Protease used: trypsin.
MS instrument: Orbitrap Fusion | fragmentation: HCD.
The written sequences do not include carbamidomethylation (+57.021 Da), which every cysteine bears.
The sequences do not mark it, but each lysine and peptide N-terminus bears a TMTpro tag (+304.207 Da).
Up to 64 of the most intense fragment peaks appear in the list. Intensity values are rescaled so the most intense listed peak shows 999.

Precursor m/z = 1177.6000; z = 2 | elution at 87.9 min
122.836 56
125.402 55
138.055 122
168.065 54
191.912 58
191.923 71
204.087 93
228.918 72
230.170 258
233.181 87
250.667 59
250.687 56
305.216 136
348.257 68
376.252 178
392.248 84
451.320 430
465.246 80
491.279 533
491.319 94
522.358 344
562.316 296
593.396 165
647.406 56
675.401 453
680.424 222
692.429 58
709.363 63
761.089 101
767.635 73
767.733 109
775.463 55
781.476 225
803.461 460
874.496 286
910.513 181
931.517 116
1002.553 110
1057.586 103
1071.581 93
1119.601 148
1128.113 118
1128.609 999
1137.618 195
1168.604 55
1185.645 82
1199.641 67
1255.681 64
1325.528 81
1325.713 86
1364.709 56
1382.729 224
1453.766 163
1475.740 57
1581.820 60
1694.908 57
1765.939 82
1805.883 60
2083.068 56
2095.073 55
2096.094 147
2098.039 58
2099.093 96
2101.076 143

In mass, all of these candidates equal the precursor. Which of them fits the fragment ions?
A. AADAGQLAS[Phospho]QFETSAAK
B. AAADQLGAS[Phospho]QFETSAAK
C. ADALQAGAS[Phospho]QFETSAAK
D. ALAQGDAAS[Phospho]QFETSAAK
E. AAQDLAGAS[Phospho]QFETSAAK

C, which is ADALQAGAS[Phospho]QFETSAAK. The b and y ions that match come to 12 for A, 12 for B, 16 for C, 11 for D and 13 for E.

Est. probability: 99%
Ion assignments: 305.216: cleaved tag; 348.257: a1+; 376.252: b1+; 451.320: y1+; 491.279: b2+; 522.358: y2+; 562.316: b3+; 593.396: y3+; 647.406: a4+; 675.401: b4+; 680.424: y4+; 775.463: a5+; 781.476: y5+; 803.461: b5+; 874.496: b6+; 910.513: y6+; 931.517: b7+; 1002.553: b8+; 1057.586: y7+; 1071.581: b9-H3PO4+; 1128.609: precursor-H3PO4++; 1168.604: precursor-H2O++; 1185.645: y8+; 1199.641: b10-H3PO4+; 1325.713: y10-H3PO4+; 1382.729: y11-H3PO4+; 1453.766: y12-H3PO4+; 1475.740: b12-H3PO4+; 1581.820: y13-H3PO4+; 1694.908: y14-H3PO4+; 1765.939: y15-H3PO4+